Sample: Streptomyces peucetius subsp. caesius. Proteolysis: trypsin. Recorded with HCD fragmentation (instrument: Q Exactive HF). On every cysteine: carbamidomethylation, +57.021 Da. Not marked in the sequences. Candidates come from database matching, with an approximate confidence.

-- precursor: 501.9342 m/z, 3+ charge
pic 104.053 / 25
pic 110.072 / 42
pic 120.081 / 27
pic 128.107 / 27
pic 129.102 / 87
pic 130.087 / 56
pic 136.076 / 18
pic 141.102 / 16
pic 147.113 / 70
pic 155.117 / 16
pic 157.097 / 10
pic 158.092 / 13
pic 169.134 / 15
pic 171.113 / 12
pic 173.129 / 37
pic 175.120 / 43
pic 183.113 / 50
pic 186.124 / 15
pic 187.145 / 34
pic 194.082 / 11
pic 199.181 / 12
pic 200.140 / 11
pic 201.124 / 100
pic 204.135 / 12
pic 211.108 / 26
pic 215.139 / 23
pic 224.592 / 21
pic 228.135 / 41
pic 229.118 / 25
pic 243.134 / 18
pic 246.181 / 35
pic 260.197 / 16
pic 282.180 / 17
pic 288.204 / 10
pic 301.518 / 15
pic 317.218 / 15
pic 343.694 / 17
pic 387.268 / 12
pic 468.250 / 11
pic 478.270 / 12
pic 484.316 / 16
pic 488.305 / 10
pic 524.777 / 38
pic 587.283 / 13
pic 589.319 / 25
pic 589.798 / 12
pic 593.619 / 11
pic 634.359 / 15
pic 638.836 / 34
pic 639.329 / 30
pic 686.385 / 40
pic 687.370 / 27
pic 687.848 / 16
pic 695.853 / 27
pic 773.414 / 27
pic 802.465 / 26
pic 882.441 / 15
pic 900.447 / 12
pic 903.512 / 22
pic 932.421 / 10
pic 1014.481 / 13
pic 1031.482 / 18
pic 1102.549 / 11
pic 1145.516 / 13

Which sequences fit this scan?
LNVEARDEVTMVK [confident]

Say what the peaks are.
104.053 → immonium M
129.102 → y1-H2O+
130.087 → y1-NH3+
147.113 → y1+
200.140 → a2+
211.108 → b2-NH3+
228.135 → b2+
246.181 → y2+
478.270 → y4+
524.777 → y9++
638.836 → y11++
695.853 → y12++

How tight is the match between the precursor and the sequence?
Compared with the calculated m/z (501.9327), the error amounts to +3.0 ppm.

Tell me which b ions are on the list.
b2.

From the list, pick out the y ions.
y1, y2, y4, y9, y11 and y12.

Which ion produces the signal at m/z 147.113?
At m/z 147.113 the ion is y1+, which denotes the last residue (K), charge 1+.